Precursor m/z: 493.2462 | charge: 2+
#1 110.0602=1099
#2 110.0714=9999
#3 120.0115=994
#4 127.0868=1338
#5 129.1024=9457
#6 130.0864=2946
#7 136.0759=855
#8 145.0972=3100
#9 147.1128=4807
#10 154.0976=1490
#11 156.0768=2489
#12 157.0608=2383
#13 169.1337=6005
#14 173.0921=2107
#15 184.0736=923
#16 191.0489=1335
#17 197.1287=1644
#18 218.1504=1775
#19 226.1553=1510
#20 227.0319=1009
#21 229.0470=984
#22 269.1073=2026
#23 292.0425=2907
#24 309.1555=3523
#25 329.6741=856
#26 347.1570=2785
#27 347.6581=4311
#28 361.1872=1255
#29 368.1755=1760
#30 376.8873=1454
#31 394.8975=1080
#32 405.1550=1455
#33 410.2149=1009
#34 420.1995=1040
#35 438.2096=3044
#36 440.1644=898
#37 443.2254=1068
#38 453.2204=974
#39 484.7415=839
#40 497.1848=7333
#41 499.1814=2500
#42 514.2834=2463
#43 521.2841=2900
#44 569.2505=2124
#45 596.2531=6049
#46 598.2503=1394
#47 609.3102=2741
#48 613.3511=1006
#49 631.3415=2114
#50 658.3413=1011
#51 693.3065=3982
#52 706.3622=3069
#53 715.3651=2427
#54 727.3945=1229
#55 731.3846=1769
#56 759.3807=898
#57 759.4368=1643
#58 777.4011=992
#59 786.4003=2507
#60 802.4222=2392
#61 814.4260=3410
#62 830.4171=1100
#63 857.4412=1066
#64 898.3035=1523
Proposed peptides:
#1 [-17.0265]-QPAPPREAH, 98%
Calculated mass: 984.4777 Da
Share of listed intensity explained: 17%
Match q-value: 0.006
Source protein: Large ribosomal subunit protein eL21 (RPL21, P46778)
Location: 131-139
Species: Homo sapiens
Observed mass: 984.478 Da
Stretches of unproven order: Q1-P2, P5-E7
Peak assignments: 110.0714 is immonium H, 706.3622 is y6, 609.3102 is y5, 156.0768 is y1, 802.4222 is a8, 731.3846 is a7, 830.4171 is b8, 777.4011 is y7, 759.3807 is b7

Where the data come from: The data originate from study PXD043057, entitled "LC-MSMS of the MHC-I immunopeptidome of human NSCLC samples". The material is from Homo sapiens. The sample: material: lung tumor tissue; clinical group: non-small cell lung carcinoma; extract: MHC class I immunoprecipitation (W6/32), eluted peptides. Was there a digestion step? No, the peptides were measured without protease treatment. These spectra were measured on orbitrap.